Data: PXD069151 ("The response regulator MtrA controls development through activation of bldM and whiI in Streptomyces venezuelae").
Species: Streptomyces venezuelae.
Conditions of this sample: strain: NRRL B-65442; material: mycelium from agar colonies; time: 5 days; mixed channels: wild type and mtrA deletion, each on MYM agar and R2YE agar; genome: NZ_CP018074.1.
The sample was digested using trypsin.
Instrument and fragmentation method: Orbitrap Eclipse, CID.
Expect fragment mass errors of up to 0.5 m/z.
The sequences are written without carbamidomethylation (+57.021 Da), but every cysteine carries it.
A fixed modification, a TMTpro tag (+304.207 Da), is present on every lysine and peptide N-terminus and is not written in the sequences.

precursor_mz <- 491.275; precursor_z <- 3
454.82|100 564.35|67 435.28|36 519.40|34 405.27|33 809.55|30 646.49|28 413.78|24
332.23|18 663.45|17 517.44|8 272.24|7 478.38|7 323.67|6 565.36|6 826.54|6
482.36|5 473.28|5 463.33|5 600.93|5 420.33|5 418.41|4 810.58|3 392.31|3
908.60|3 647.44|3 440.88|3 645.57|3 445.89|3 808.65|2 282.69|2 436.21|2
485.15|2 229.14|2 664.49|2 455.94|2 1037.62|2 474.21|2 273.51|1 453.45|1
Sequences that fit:
1. LVEYVEYPR	99%
PTMs: only the fixed ones | Formula: C63[13C]7H107N13[15N]2O19 | Theoretical neutral mass: 1470.8043 Da | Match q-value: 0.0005 | Protein match: CTP synthase (pyrG, A0A5P2CJ94) | Position in protein: 507-515 | Neutral mass: 1470.803 Da
Peak annotations:
b5²⁺	454.82
y4	564.35
y3	435.28
b6²⁺	519.40
b4²⁺	405.27
b4	809.55
b3	646.49
y6²⁺	413.78
y5²⁺	332.23
y5	663.45
b2	517.44
y2	272.24
y7²⁺	478.38
y4 M+1	565.36
y6	826.54
b7²⁺	600.93
b1	418.41
b4 M+1	810.58
b5	908.60
b3 M+1	647.44
b5-H2O²⁺	445.89
y4²⁺	282.69
y3 M+1	436.21
y5 M+1	664.49
b6	1037.62